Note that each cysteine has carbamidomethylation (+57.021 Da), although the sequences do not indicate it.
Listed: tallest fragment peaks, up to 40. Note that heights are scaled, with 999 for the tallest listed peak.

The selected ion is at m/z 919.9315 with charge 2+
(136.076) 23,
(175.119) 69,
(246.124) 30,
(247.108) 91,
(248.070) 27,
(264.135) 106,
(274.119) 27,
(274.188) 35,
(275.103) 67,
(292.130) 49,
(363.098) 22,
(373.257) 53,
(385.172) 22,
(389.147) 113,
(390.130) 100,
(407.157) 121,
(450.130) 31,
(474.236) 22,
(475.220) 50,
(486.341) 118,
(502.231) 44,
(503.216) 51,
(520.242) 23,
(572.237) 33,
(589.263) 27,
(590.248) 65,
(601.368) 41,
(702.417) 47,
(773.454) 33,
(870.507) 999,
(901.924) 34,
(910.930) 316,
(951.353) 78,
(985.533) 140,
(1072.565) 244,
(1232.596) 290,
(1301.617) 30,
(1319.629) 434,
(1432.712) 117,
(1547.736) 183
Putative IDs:
  QYDLSCSDPATDIVVR [0.99]
Modifications: only the fixed ones; Molecular formula: C77H123N21O29S; Explained intensity: 94%; Organism: Toxoplasma gondii
Explained peaks: imm(Y) at 136.08; y1 at 175.12; internal SC at 248.07; a2 at 264.14; b2-H2O at 274.12; y2 at 274.19; b2-NH3 at 275.10; b2 at 292.13; internal CSD at 363.10; y3 at 373.26; internal DPAT at 385.17; b3-H2O at 389.15; b3-NH3 at 390.13; b3 at 407.16; internal SCSD at 450.13; y4 at 486.34; b4-H2O at 502.23; b4-NH3 at 503.22; b4 at 520.24; b5-H2O at 589.26; b5-NH3 at 590.25; y5 at 601.37; y6 at 702.42; y7 at 773.45; y8 at 870.51; prec-H2O^2 at 910.93; b8-H2O at 951.35; y9 at 985.53; y10 at 1072.57; y11 at 1232.60; y12-H2O at 1301.62; y12 at 1319.63; y13 at 1432.71; y14 at 1547.74

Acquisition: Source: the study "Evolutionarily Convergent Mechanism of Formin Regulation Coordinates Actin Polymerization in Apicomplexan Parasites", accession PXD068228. organism=Toxoplasma gondii ME49. Experimental condition: strain: ME49; extract: in-gel tryptic digest. Peptides were produced with trypsin as the protease. For these measurements the instrument was Orbitrap Eclipse.